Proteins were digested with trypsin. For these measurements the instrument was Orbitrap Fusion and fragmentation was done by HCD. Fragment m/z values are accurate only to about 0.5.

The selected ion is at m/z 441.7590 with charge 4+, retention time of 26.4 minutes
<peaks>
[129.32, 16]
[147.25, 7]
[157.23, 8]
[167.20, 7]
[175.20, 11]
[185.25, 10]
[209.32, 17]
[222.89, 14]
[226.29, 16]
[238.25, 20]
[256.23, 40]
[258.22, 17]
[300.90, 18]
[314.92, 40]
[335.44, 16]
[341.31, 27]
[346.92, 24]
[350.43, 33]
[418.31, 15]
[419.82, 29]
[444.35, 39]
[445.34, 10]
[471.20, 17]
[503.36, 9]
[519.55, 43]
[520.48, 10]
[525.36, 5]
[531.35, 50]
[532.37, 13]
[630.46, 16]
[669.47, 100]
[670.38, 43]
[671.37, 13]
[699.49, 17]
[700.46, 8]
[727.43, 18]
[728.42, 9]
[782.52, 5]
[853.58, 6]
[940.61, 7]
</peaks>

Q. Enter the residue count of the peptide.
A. 17 residues in total.

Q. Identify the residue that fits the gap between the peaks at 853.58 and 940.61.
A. With a residue mass of 87.03, serine (S) matches the gap of 87.03.

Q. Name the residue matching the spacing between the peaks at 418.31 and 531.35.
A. Delta = 113.04; match: leucine or isoleucine (L/I) (residue mass 113.08).

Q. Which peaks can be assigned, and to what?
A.
y1	175.20
y4	444.35
y4 2+	222.89
y6	669.47
y6 2+	335.44
y7	782.52
y8	853.58
y9	940.61
y9 2+	471.20
y10 2+	519.55
y10 3+	346.92
b4	418.31
b5	531.35
b6 2+	314.92
b7	727.43
y2-H2O	258.22
a2	147.25
a5	503.36
a7	699.49
y4 13C	445.34
b5 13C	532.37
y6 13C	670.38
b7 13C	728.42

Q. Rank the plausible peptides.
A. SSSRLPVPSAIPKPATR
Est. probability: 99%